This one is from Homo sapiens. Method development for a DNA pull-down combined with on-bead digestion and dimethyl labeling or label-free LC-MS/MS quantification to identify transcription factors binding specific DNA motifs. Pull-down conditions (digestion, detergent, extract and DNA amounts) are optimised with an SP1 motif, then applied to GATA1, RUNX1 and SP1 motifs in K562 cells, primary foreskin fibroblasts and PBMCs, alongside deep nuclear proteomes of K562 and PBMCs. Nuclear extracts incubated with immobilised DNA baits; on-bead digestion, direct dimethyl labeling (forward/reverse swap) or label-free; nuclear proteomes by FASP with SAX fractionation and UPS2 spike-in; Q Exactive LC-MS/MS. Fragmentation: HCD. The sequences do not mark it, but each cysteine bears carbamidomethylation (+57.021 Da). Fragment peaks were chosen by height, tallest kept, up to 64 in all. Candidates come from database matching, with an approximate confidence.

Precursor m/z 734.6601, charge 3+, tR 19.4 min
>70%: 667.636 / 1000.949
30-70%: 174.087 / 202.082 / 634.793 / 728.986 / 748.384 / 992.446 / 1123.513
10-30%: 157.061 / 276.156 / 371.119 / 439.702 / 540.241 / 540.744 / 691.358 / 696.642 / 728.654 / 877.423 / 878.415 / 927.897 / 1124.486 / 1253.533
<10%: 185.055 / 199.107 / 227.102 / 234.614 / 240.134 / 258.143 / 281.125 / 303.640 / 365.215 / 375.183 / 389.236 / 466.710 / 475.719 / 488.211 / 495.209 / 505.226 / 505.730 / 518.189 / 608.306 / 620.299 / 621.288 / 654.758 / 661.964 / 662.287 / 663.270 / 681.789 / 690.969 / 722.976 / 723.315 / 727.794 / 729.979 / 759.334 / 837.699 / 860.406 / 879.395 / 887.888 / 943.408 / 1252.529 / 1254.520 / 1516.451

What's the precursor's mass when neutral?
With 1.00728 as the proton mass, (m/z − 1.00728) × 3 = 2200.958 Da.

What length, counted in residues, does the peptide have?
Peptide length = 19 residues.

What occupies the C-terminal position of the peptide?
The residue is lysine (K).

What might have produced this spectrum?
NSPEKEHQEMDEGSQSLEK, probability 99%

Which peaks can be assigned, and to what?
174.087: a2
185.055: b2-NH3
199.107: internal-PE-CO
202.082: b2
227.102: internal-PE
258.143: y2-H2O
276.156: y2
281.125: b3-H2O
389.236: y3
466.710: b8-H2O(2+)
475.719: b8(2+)
488.211: y9-NH3(2+)
540.241: b9(2+)
654.758: b11-NH3(2+)
663.270: b11(2+)
667.636: y17(3+)
681.789: y12-H2O(2+)
691.358: y6
696.642: y18(3+)
727.794: b12(2+)
728.654: precursor-H2O(3+)
728.986: precursor-NH3(3+)
748.384: y7
759.334: y13(2+)
860.406: y8-NH3
877.423: y8
879.395: y15-NH3(2+)
887.888: y15(2+)
943.408: y16-H2O(2+)
992.446: y9
1000.949: y17(2+)
1123.513: y10
1252.529: y11